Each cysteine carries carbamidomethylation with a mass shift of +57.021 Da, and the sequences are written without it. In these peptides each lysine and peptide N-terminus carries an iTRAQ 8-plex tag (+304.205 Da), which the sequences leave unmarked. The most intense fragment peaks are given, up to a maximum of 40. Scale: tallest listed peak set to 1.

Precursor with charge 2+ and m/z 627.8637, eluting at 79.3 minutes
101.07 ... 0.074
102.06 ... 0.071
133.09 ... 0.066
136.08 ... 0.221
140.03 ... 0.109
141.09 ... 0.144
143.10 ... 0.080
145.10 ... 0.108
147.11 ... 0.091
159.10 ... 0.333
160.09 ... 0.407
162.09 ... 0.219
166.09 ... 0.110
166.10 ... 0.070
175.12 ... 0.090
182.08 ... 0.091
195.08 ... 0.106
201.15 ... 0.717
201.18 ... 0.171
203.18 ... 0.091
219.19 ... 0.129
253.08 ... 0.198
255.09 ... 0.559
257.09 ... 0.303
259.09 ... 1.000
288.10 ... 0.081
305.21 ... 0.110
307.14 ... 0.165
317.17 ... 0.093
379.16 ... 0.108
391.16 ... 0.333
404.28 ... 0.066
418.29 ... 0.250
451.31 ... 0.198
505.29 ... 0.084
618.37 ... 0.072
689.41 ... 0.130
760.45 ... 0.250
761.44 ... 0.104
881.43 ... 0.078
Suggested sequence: EALAAVLTY
Assignment confidence: 70%
Ions assigned: 102.06 (Imm-E), 136.08 (Imm-Y), 182.08 (y1), 305.21 (cleaved tag), 505.29 (b2), 618.37 (b3), 689.41 (b4), 760.45 (b5)

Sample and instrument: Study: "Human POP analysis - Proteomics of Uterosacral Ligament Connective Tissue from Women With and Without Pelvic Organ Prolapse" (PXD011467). This one is from Homo sapiens. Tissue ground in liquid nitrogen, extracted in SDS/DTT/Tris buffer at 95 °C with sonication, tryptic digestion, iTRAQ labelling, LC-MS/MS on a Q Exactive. Sample conditions: material: uterosacral ligament connective tissue. Proteolysis was carried out with trypsin. Recorded on Q Exactive.